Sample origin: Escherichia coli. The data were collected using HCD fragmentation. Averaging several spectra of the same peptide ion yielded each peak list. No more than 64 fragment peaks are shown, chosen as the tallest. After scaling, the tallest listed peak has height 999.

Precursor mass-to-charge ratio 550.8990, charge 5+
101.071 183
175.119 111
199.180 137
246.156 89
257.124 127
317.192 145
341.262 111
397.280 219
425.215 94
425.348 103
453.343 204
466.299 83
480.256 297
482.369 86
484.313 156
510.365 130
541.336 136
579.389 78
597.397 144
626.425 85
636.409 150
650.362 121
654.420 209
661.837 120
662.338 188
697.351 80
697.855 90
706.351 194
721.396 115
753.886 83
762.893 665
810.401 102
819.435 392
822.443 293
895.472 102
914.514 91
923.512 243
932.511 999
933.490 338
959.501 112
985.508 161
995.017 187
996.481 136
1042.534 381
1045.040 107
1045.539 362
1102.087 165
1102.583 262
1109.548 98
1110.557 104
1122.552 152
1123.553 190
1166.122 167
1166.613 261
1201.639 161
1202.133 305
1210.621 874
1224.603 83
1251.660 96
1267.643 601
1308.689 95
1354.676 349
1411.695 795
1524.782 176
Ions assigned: 175.119 [y1 +R], 246.156 [y2 +A], 317.192 [y3 +A], 480.256 [y4 +Y], 650.362 [y6 +AV], 721.396 [y7 +A], 822.443 [y8 +T], 985.508 [y9 +Y], 1042.534 [y10 +G], 1210.621 [y12 +PA], 1267.643 [y13 +G], 1354.676 [y14 +S], 1411.695 [y15 +G], 706.351 [y15 2+], 1524.782 [y16 +L], 762.893 [y16 2+], 932.511 [y19 2+ +LLI], 697.351 [y15-H2O 2+], 753.886 [y16-H2O 2+], 923.512 [y19-H2O 2+], 397.280 [internal LILG], 453.343 [internal LLIL], 697.855 [y15-H2O 2+ isotope]
Match: M(+15.99)GTTKHSKLLILGSGPAGYTAAVYAAR, almost certain
Modifications: oxidation on M1
Intensity explained: 53%
Cleavages seen: 15 of 26
Taxon: Escherichia coli